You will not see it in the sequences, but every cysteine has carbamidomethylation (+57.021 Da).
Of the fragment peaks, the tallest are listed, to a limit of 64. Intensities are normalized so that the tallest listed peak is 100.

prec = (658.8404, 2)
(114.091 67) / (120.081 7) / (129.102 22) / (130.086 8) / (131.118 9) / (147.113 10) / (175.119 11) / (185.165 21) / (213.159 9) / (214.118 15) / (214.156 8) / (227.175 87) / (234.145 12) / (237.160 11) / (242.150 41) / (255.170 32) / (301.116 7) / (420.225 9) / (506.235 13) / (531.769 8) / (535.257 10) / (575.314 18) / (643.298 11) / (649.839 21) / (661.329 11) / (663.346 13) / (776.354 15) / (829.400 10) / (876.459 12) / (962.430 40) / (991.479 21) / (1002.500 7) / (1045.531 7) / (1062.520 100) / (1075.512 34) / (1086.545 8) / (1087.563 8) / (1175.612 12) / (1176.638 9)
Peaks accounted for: 114.091 (a1); 129.102 (y1-H2O); 130.086 (y1-NH3); 147.113 (y1); 214.118 (internal NV); 227.175 (a2); 234.145 (y2); 237.160 (b2-H2O); 255.170 (b2); 301.116 (internal ADN); 420.225 (y3); 531.769 (y9++); 535.257 (y4); 649.839 (prec-H2O++); 663.346 (y5); 876.459 (y7); 991.479 (y8); 1062.520 (y9); 1175.612 (y10)
Candidates, best first:
* (ac)-VIADNVKDWSK | very likely
Mods: acetylation on the N-terminus | Chemical formula: C59H93N15O19 | Bonds covered: 9 of 10 | Protein match: Triosephosphate isomerase (TPI1, P60174) | Protein positions: 150-160 | Species: Homo sapiens | Stretches of unproven order: N5-V6

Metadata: Derived from Homo sapiens. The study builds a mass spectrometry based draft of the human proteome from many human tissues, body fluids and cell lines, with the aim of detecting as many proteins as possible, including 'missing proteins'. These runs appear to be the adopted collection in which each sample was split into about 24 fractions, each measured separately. Proteins were proteolysed with trypsin. Fragmentation | HCD.